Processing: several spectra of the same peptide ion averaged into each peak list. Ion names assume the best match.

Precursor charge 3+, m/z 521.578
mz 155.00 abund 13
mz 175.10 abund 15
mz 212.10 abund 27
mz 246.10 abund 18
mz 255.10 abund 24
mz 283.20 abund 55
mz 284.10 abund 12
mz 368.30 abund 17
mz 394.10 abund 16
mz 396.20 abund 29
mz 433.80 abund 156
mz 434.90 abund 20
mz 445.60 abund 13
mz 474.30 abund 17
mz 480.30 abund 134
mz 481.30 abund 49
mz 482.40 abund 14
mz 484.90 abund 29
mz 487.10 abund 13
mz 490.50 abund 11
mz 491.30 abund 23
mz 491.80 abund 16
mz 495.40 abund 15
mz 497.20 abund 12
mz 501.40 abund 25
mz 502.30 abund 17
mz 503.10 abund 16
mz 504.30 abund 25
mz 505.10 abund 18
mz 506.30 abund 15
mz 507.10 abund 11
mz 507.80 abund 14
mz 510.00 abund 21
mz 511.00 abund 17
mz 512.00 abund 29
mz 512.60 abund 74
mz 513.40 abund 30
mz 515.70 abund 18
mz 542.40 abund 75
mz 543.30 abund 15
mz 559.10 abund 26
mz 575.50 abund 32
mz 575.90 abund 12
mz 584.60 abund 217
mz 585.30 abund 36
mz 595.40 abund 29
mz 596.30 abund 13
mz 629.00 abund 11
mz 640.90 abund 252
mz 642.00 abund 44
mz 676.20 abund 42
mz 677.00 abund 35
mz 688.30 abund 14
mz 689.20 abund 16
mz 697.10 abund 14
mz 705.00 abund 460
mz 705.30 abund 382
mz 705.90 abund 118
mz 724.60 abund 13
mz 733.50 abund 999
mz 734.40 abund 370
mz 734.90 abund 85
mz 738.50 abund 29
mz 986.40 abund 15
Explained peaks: y4 480.30; y5 595.40; y7++ 433.80; y8++ 491.30; y10++ 584.60; y11++ 640.90; y13++ 705.00; y14++ 733.50; b3 212.10; b4 283.20; b5 396.20; b10++ 484.90; b11++ 542.40; y4 isotope 481.30; y5 isotope 596.30
Sequences that fit:
1. PGGAIEGDRDDYAAR (prob. 0.99)
Modifications: none
Monoisotopic mass: 1561.7121 Da
Cleavages seen: 9 of 14
From protein: Aerobic glycerol-3-phosphate dehydrogenase (glpD, P13035)
Residues: 387-401
Taxon: Escherichia coli

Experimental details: Derived from Escherichia coli. Dissociation method: CID. Expect fragment mass errors of up to 0.5 m/z.